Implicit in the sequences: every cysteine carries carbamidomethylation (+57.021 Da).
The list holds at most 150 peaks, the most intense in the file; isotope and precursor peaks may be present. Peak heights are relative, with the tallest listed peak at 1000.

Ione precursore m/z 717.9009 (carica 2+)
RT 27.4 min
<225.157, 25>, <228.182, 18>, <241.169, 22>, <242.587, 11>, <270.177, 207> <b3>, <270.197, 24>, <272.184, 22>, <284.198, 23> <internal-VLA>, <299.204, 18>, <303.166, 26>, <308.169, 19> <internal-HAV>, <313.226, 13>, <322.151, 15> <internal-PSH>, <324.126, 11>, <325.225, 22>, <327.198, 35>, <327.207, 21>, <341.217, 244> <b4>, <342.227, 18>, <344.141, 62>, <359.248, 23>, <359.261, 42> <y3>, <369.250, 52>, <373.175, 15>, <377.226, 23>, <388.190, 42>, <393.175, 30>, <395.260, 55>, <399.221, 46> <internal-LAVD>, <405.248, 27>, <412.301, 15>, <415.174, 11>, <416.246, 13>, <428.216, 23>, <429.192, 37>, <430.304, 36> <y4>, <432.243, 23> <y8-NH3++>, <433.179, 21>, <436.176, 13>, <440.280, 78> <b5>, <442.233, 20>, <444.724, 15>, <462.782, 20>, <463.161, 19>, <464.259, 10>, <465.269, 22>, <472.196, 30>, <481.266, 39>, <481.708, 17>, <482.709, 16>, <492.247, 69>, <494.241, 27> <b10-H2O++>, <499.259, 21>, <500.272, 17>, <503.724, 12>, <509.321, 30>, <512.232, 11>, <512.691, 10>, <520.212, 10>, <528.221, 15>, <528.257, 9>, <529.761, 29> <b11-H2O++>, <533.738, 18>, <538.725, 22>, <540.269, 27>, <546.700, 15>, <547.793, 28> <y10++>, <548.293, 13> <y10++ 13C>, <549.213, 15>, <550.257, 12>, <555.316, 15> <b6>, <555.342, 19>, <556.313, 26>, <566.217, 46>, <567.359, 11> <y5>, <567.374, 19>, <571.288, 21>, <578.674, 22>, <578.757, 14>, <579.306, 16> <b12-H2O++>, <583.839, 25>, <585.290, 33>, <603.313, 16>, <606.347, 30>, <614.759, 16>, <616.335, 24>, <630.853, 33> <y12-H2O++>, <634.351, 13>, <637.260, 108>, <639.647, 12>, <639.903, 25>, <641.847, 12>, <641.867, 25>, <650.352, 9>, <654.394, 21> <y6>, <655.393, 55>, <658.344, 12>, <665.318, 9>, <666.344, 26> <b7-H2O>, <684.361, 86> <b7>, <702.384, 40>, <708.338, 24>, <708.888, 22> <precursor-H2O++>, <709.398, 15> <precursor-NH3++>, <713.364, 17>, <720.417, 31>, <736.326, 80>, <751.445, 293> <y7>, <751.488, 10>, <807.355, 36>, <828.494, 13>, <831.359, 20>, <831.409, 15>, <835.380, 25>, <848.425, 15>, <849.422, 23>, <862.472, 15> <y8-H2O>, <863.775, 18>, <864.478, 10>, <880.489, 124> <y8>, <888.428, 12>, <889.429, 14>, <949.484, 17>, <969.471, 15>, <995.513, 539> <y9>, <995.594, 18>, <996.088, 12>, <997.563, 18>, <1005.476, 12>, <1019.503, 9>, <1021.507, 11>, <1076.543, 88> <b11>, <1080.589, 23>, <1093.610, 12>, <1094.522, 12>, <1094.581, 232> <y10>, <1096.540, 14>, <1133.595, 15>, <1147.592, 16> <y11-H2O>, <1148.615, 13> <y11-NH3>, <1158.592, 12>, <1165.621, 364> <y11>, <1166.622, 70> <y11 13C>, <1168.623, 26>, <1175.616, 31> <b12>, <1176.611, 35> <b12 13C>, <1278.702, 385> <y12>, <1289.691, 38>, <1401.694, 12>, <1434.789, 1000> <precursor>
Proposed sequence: GVLAVDEPSHAVIK
Match confidence: secure, 99%
Other candidates: nothing close
Elemental formula: C64H107N17O20
Calculated mass: 1433.7878 Da
Cleavages seen: 11 of 13
Source protein: Spermidine/putrescine import ATP-binding protein PotA (potA, A0A0H3CCT0)
Residues: 253-266
Taxon: Caulobacter vibrioides

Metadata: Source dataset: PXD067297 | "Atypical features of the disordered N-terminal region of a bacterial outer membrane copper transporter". The material is from Caulobacter vibrioides NA1000. Sample details: strain: NA1000; medium: PYE. Protease for the digest: trypsin. Instrument: timsTOF Pro.